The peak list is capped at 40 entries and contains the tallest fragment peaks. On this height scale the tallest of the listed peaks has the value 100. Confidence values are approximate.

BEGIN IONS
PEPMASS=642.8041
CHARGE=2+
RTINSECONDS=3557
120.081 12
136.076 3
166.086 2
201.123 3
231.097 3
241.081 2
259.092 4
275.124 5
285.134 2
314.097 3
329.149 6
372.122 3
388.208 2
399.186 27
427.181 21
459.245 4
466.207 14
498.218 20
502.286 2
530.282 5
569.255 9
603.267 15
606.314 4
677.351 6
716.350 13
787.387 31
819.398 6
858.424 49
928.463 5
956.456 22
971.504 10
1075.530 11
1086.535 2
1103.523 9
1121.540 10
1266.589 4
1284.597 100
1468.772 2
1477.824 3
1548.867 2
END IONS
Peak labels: 120.081 = imm. F | 136.076 = imm. Y | 275.124 = internal HH | 285.134 = internal HF | 314.097 = b3+ | 329.149 = y2+ | 388.208 = internal LHH | 399.186 = a4+ | 427.181 = b4+ | 459.245 = internal ALHH | 466.207 = y3+ | 498.218 = b5+ | 569.255 = b6+ | 603.267 = y4+ | 716.350 = y5+ | 787.387 = y6+ | 819.398 = b8+ | 858.424 = y7+ | 928.463 = a9+ | 956.456 = b9+ | 971.504 = y8+ | 1075.530 = a10+ | 1086.535 = y9+ | 1103.523 = b10+ | 1284.597 = precursor+
Proposed peptide: (-17.03)-QSDIAALHHFY
Estimated confidence: 99%
PTMs: cyclisation to pyroglutamate on the N-terminus
Molecular formula: C60H81N15O17
Calculated monoisotopic mass: 1283.5935 Da
Explained intensity: 88%
Protein match: N-lysine methyltransferase SMYD2 (SMYD2, Q9NRG4)
Taxon: Homo sapiens

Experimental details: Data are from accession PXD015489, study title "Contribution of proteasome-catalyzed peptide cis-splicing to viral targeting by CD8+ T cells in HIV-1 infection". Organism of origin: Homo sapiens. Undigested sample; no protease applied. The instrument was Orbitrap Fusion Lumos.